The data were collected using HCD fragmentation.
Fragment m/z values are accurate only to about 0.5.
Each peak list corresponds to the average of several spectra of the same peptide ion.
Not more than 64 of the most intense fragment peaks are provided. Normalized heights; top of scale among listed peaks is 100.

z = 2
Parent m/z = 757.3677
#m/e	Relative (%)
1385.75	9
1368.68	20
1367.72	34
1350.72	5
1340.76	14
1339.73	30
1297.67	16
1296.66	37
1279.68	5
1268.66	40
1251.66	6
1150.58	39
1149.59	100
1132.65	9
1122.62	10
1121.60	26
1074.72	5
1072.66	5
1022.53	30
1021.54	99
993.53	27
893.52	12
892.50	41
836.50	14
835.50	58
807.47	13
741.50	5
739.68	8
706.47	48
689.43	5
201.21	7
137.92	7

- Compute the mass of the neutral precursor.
  1512.721 Da, obtained as 2 × (m/z − 1.00728).

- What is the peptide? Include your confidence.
  RAVSYEEGEQFAK [very high]

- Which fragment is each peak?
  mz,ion
1149.59,b10
1021.54,b9
835.50,b7
706.47,b6
892.50,b8
1268.66,a11 or y11-H2O
1150.58,b10 isotope
1296.66,b11
1367.72,b12
1339.73,a12 or y12-H2O
1022.53,b9 isotope
993.53,a9
1121.60,a10
1368.68,b12 isotope
1297.67,b11 isotope
836.50,b7 isotope
807.47,a7
893.52,b8 isotope
1132.65,b10-NH3
201.21,y2-NH3
1350.72,b12-NH3
1279.68,b11-NH3
689.43,b6-NH3

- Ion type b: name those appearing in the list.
  b6, b7, b8, b9, b10, b11 and b12.

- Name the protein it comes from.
  Ras-related protein Rab-2-A (RAB2A, P49103), residues 127 to 139; number of other genes with the same peptide: 1.